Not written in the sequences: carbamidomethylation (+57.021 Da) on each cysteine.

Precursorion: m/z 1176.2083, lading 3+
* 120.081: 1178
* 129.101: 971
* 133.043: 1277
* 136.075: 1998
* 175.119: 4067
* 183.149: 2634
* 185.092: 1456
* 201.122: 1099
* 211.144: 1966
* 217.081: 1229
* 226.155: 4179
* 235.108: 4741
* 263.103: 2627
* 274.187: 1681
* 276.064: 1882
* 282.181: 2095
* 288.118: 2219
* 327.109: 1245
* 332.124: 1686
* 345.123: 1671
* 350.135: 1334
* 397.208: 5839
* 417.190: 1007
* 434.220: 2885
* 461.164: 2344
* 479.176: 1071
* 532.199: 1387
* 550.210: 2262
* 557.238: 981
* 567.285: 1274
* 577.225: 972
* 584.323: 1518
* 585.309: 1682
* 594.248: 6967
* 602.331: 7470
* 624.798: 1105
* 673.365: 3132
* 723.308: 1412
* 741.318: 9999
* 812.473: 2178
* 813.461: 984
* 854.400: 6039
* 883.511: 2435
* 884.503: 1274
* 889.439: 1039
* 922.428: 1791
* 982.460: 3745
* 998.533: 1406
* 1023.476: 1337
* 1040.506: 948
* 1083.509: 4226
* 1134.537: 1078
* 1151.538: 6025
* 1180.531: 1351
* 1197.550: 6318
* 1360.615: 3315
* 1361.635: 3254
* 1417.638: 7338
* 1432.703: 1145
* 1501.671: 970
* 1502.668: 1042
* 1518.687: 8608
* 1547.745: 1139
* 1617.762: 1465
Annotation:
175.12,y1 +R
274.19,y2 +V
434.22,y3 +C
594.25,y4 +C
741.32,y5 +F
854.40,y6 +L
982.46,y7 +Q
1083.51,y8 +T
1197.55,y9 +N
1360.62,y10 +Y
1417.64,y11 +G
1518.69,y12 +T
1617.76,y13 +V
263.10,b2 +DF
350.14,b3 +S
479.18,b4 +E
550.21,b5 +A
922.43,b8 +PKF
1023.48,b9 +T
1151.54,b10 +Q
624.80,b11++ +P
1432.70,b13 +LA
1547.75,b14 +D
417.19,y3-NH3
577.23,y4-NH3
1180.53,y9-NH3
332.12,b3-H2O
461.16,b4-H2O
532.20,b5-H2O
235.11,a2
183.15,internal PL-CO
201.12,internal TV
211.14,internal PL
217.08,internal SE
226.16,internal PK
276.06,internal DC
282.18,internal PLA
288.12,internal SEA
397.21,internal PLAD
557.24,internal PLADC
602.33,internal PKFTQ
120.08,imm. F
133.04,imm. C(cam)
136.08,imm. Y
Peptide: DFSEAPKFTQPLADCTTVTGYNTQLFCCVR (99%)
Mods: only the fixed ones | Calculated monoisotopic mass: 3525.6003 Da | Share of listed intensity explained: 81% | Measured neutral mass: 3525.603 Da

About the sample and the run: The sample: run type: standard. Fragmentation technique: HCD. The peptides are synthetic standards.